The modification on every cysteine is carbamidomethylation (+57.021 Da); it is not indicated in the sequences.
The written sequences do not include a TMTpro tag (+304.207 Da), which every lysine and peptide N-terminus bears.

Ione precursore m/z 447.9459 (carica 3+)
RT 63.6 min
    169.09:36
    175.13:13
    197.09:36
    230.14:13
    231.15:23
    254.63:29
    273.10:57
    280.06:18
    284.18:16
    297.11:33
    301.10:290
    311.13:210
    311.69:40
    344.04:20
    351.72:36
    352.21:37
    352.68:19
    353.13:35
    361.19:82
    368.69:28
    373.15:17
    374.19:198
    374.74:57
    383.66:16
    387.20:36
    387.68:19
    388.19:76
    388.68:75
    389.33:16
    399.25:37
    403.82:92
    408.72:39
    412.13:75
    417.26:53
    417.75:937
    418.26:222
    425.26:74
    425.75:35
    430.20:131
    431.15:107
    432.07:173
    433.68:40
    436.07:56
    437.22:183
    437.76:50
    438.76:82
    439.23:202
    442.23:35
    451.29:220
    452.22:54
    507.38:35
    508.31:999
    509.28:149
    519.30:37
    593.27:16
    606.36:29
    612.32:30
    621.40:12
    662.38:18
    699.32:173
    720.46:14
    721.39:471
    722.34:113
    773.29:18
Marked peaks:
y1	451.29
y2	508.31
y3^2	311.13
y4^2	368.69
b2	519.30
b3	606.36
b4	721.39
b4^2	361.19
b5^2	417.75
b6-H2O^2	437.22
y1 M+1	452.22
y2 M+1	509.28
b4 M+1	722.34
Suggested sequence: TLSDLGK [95%]
Mods: only the fixed ones; Molecular formula: C47[13C]14H106N10[15N]4O18; Theoretical neutral mass: 1340.8161 Da; Intensity explained: 53%; Bonds covered: 5 of 6; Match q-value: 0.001; Order not fixed by the main ion series: T1-L2

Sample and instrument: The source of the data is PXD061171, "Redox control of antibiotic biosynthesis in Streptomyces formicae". The sample originates from Streptomyces formicae. Sample conditions: material: whole-cell biomass; medium: SFM agar; time: 5 days growth. Protein cleavage by trypsin. Note that the data were acquired on Orbitrap Eclipse with CID fragmentation. Fragment tolerance: 0.5 m/z.